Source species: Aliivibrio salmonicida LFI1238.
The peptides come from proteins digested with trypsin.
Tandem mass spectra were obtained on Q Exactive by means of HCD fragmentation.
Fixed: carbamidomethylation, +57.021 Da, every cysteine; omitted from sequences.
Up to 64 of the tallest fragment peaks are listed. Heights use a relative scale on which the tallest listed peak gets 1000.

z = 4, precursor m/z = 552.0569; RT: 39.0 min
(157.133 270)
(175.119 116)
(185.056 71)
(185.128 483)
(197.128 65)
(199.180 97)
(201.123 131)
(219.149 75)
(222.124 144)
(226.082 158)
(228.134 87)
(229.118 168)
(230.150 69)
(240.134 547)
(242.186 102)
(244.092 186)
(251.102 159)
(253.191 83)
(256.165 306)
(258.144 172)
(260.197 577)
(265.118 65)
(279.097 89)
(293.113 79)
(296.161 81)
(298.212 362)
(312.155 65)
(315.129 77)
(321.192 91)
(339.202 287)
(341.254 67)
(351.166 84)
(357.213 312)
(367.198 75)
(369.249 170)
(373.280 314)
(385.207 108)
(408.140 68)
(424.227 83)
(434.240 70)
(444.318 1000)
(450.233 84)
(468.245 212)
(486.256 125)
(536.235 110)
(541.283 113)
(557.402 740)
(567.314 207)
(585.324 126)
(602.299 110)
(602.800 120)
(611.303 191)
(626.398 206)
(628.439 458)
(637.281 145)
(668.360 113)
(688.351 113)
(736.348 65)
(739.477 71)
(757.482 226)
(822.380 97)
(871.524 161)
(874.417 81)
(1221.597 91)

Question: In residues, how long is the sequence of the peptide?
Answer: Length: 19 residues.

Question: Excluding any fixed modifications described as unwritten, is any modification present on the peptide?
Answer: No, none to report.

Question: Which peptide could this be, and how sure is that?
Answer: EKVEVTKDYEINEAIALLK
Confidence: secure
Not ruled out: none

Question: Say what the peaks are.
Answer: int. AI-CO = 157.133, int. AI = 185.128, int. VT = 201.123, int. NE-H2O = 226.082, int. IN = 228.134, int. VE = 229.118, a2 = 230.150, b2-H2O = 240.134, y2-H2O = 242.186, int. NE = 244.092, int. DY-CO = 251.102, int. AIA = 256.165, b2 = 258.144, y2 = 260.197, int. YE-CO = 265.118, int. DY = 279.097, int. YE = 293.113, int. IAL = 298.212, int. NEA = 315.129, b3-H2O = 339.202, b3 = 357.213, int. AIAL = 369.249, y3 = 373.280, int. EAIA = 385.207, int. DYE = 408.140, y4 = 444.318, b4-H2O = 468.245, b4 = 486.256, int. KDYE = 536.235, y5 = 557.402, b5-H2O = 567.314, b5 = 585.324, b10-H2O++ = 602.299, b10-H2O++ iso1 = 602.800, b10++ = 611.303, y6 = 628.439, b6-H2O = 668.360, y7-H2O = 739.477, y7 = 757.482, y8 = 871.524, b10 = 1221.597
Likely also present: KYAALCDIFVM[Oxidation]DAFGTAHR, 4+, precursor 551.27. Ions: y1 = 175.119, b4 = 434.240, y5 = 541.283, y6 = 688.351, b7 = 822.380, y8 = 874.417